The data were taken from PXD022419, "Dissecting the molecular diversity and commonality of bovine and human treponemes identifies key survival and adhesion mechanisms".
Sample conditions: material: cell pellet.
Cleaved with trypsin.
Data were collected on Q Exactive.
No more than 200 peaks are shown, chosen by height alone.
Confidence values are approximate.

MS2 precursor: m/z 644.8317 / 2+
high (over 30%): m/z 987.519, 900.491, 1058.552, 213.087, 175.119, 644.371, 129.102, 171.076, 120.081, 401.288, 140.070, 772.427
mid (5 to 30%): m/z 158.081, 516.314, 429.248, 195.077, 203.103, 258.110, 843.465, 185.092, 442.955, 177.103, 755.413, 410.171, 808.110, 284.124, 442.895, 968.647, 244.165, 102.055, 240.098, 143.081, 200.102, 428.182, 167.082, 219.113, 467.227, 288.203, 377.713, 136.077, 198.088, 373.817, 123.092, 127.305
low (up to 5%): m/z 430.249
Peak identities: a_1 102.055, y_1 175.119, int(AQ) 200.102, a_2 203.103, b_2-H2O 213.087, b_3-H2O 284.124, y_2 288.203, y_6-H2O(2+) 377.713, y_3 401.288, b_5-H2O 428.182, y_4 516.314, y_6-NH3 755.413, y_6 772.427, y_7 843.465, y_8 900.491, y_9 987.519, y_10 1058.552
Top candidate: ETASGAQQDLIR
Estimated probability: 99%
Explained intensity: 53%
Protein match: Uncharacterized protein (HMPREF9195_01964, A0AA87TEI7)
Observed mass: 1287.649 Da
Residues the ladder does not order: E1-T2